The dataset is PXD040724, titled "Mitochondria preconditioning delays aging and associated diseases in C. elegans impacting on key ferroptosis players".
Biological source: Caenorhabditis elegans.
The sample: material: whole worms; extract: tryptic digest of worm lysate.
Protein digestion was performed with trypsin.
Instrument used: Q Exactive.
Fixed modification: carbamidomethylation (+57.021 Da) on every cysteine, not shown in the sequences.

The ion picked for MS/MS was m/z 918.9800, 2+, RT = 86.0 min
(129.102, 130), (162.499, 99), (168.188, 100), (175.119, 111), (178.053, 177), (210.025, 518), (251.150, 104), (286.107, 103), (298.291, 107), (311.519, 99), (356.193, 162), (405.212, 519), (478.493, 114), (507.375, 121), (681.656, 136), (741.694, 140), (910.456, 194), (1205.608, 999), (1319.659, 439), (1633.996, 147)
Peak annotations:
175.12: y1
1205.61: y10
1319.66: y11
405.21: b3
910.46: precursor-NH3^2
356.19: internal QLN
Matches:
1. LYQLNPEKYDEAVVR (0.90)
PTMs: none; Calculated mass: 1835.9418 Da; Backbone bonds with an ion: 4 of 14; From protein: Eukaryotic translation initiation factor 3 subunit K (eif-3.K, Q9XUP3); Protein's organism: Caenorhabditis elegans